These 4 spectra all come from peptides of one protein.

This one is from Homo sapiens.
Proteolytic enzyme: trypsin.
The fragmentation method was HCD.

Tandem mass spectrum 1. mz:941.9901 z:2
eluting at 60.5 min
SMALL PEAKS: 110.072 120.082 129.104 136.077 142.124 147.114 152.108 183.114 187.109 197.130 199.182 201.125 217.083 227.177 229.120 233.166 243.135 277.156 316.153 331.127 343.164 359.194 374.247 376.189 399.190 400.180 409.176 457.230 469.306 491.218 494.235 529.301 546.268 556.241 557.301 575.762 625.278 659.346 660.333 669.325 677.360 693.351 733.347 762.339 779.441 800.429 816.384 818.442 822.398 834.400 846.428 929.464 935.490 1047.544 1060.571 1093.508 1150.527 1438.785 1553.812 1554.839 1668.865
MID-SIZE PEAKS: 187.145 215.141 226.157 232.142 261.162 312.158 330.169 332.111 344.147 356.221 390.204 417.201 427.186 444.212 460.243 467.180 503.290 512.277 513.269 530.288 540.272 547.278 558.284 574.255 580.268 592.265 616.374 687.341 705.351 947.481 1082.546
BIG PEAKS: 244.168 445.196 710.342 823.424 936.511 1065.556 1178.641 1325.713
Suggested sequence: LTDN[+0.9840]IFLEILYSTDPK
ID confidence: 99%
Alternative assignments: -
Labelled peaks: {"244.168": "y2+", "1325.713": "y11+", "445.196": "b4+", "1065.556": "y9+", "1178.641": "y10+", "710.342": "y6+", "936.511": "y8+", "823.424": "y7+", "332.111": "int TDN[+0.9840]", "547.278": "y5+", "215.141": "b2+", "530.288": "a5+", "187.145": "a2+", "558.284": "b5+", "427.186": "b4-H2O+", "705.351": "b6+", "540.272": "b5-H2O+", "687.341": "b6-H2O+", "503.290": "int IFLE", "261.162": "int IF", "344.147": "int DN[+0.9840]I", "356.221": "int LEI", "417.201": "a4+", "390.204": "int FLE", "460.243": "y4+", "312.158": "b3-H2O+", "947.481": "b8+", "467.180": "int YSTD", "226.157": "y2-H2O+", "330.169": "b3+", "376.189": "int N[+0.9840]IF", "233.166": "int IF-CO", "129.104": "y1-H2O+", "1438.785": "y12+", "120.082": "imm(F)", "359.194": "y3+", "243.135": "int LE", "1668.865": "y14+", "1060.571": "b9+", "800.429": "b7-H2O+", "197.130": "b2-H2O+", "1047.544": "y9-H2O+", "491.218": "int DN[+0.9840]IF", "677.360": "a6+", "136.077": "imm(Y)", "217.083": "int TD", "227.177": "int IL", "147.114": "y1+", "201.125": "int N[+0.9840]I-CO", "818.442": "b7+", "374.247": "int IFL", "229.120": "int N[+0.9840]I", "277.156": "int LY", "929.464": "b8-H2O+", "469.306": "int LEIL", "1553.812": "y13+", "199.182": "int IL-CO"}

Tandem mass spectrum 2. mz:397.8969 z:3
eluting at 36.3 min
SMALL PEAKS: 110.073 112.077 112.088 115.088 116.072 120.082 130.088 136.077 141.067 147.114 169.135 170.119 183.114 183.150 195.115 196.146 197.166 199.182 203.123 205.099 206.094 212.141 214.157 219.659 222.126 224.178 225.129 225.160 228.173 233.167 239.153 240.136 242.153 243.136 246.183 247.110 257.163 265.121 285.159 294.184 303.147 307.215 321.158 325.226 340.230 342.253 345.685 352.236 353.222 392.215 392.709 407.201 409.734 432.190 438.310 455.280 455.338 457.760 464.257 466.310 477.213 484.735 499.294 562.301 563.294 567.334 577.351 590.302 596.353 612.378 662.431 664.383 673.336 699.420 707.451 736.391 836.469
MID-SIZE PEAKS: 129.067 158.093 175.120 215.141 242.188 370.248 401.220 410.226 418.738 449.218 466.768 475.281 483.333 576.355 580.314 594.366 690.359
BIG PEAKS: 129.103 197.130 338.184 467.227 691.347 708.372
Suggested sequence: EILKQIEYR
ID confidence: 99%
Alternative assignments: -
Labelled peaks: {"338.184": "y2+", "467.227": "y3+", "708.372": "y5+", "691.347": "y5-NH3+", "580.314": "y4+", "418.738": "y6++", "594.366": "b5-H2O+", "449.218": "y3-H2O+", "215.141": "a2+", "242.188": "int LK", "175.120": "y1+", "690.359": "y5-H2O+", "475.281": "y7++", "466.768": "y7-NH3++", "410.226": "y6-NH3++", "483.333": "int ILKQ", "370.248": "int LKQ", "158.093": "y1-NH3+", "321.158": "y2-NH3+", "136.077": "imm(Y)", "466.310": "b4-H2O+", "345.685": "y5-H2O++", "409.734": "y6-H2O++", "707.451": "b6-H2O+", "836.469": "y6+", "257.163": "int KQ", "243.136": "b2+", "214.157": "int QI-CO", "562.301": "y4-H2O+", "612.378": "b5+", "499.294": "int KQIE", "242.153": "int QI", "112.088": "imm(R-NH3)"}

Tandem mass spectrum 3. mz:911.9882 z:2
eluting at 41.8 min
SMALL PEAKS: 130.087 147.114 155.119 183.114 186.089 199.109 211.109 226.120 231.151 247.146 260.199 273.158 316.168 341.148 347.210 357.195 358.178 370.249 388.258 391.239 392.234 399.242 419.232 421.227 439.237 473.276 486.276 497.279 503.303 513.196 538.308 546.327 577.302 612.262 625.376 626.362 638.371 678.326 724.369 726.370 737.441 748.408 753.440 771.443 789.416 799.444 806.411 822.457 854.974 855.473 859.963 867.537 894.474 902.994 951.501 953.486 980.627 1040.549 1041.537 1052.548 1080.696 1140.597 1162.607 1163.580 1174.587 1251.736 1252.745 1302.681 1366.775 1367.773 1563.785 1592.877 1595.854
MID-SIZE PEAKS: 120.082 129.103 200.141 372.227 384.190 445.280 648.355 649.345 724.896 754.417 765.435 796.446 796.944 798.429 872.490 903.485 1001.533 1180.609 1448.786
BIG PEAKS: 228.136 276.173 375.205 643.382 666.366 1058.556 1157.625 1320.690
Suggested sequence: NLFKYVGETQPTGQIK
ID confidence: 99%
Alternative assignments: -
Labelled peaks: {"1058.556": "y10+", "1320.690": "y12+", "643.382": "y6+", "1157.625": "y11+", "375.205": "b3+", "228.136": "b2+", "276.173": "int FK", "666.366": "b5+", "129.103": "y1-H2O+", "200.141": "a2+", "765.435": "b6+", "1448.786": "y13+", "120.082": "imm(F)", "798.429": "y14++", "724.896": "y13++", "872.490": "y8+", "903.485": "precursor-NH3++", "384.190": "int QPTG", "1180.609": "b10+", "648.355": "b5-H2O+", "1001.533": "y9+", "445.280": "y4+", "649.345": "b5-NH3+", "754.417": "y7-NH3+", "260.199": "y2+", "503.303": "b4+", "226.120": "int QP", "902.994": "precursor-H2O++", "147.114": "y1+", "1595.854": "y14+", "538.308": "int FKYV", "497.279": "int PTGQI", "951.501": "b8+", "638.371": "a5+", "439.237": "int FKY", "737.441": "a6+", "771.443": "y7+", "1302.681": "y12-H2O+", "486.276": "b4-NH3+", "357.195": "b3-H2O+", "358.178": "b3-NH3+", "1041.537": "y10-NH3+", "822.457": "b7+", "1052.548": "b9+", "748.408": "b6-NH3+", "546.327": "y5+", "347.210": "a3+", "1162.607": "b10-H2O+", "391.239": "int KYV", "855.473": "y15++ isotope", "1040.549": "y10-H2O+", "130.087": "y1-NH3+", "625.376": "y6-H2O+", "1163.580": "b10-NH3+", "211.109": "b2-NH3+", "626.362": "y6-NH3+", "199.109": "int PT", "388.258": "y3+", "1563.785": "b14+", "1140.597": "y11-NH3+", "854.974": "y15++", "370.249": "y3-H2O+", "186.089": "int GQ"}

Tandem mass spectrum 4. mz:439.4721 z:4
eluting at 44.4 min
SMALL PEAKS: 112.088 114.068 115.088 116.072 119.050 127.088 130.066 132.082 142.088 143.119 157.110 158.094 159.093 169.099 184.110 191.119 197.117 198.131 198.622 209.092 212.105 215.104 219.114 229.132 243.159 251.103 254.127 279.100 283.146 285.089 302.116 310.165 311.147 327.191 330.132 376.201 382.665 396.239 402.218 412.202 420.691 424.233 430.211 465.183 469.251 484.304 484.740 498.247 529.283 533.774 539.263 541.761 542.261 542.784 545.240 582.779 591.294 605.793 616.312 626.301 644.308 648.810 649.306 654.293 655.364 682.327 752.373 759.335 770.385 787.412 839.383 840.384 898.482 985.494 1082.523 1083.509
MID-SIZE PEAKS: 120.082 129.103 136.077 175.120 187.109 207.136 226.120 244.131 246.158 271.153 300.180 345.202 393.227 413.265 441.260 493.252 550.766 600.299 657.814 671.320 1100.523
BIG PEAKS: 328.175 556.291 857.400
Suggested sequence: RNGIDVDKWDYFAR
ID confidence: 99%
Alternative assignments: -
Labelled peaks: {"328.175": "b3+", "556.291": "b5+", "857.400": "y6+", "671.320": "y5+", "393.227": "y3+", "187.109": "int DV-CO", "300.180": "a3+", "136.077": "imm(Y)", "246.158": "y2+", "657.814": "y10++", "441.260": "b4+", "244.131": "int DK", "600.299": "b10++", "175.120": "y1+", "413.265": "a4+", "120.082": "imm(F)", "271.153": "b2+", "550.766": "y8++", "493.252": "y7++", "1100.523": "y8+", "159.093": "imm(W)", "770.385": "b7+", "985.494": "y7+", "215.104": "int DV", "311.147": "b3-NH3+", "430.211": "int DKW", "539.263": "b5-NH3+", "254.127": "b2-NH3+", "229.132": "y2-NH3+", "545.240": "int DKWD", "649.306": "y10-NH3++", "376.201": "y3-NH3+", "158.094": "y1-NH3+", "591.294": "b10-H2O++", "112.088": "imm(R-NH3)", "529.283": "int VDKW", "157.110": "y1-H2O+", "424.233": "b4-NH3+", "310.165": "b3-H2O+", "542.261": "y8-H2O++ isotope", "197.117": "y3++", "541.761": "y8-H2O++", "302.116": "int WD", "648.810": "y10-H2O++", "484.740": "y7-NH3++", "219.114": "int FA", "898.482": "b8+", "251.103": "int DY-CO", "839.383": "y6-H2O+", "542.784": "b9++", "243.159": "a2+", "465.183": "int WDY", "654.293": "y5-NH3+", "191.119": "int FA-CO", "330.132": "int DVD", "752.373": "b7-H2O+", "1082.523": "y8-H2O+", "533.774": "b9-H2O++", "279.100": "int DY", "420.691": "y6-NH3++"}

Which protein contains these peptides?
Deoxynucleoside triphosphate triphosphohydrolase SAMHD1 (SAMHD1, Q9Y3Z3).

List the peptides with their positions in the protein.
RNGIDVDKWDYFAR (305-318), LTDNIFLEILYSTDPK (422-437), EILKQIEYR (443-451), NLFKYVGETQPTGQIK (452-467).

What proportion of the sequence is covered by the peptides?
Coverage 9% (55/626 residues).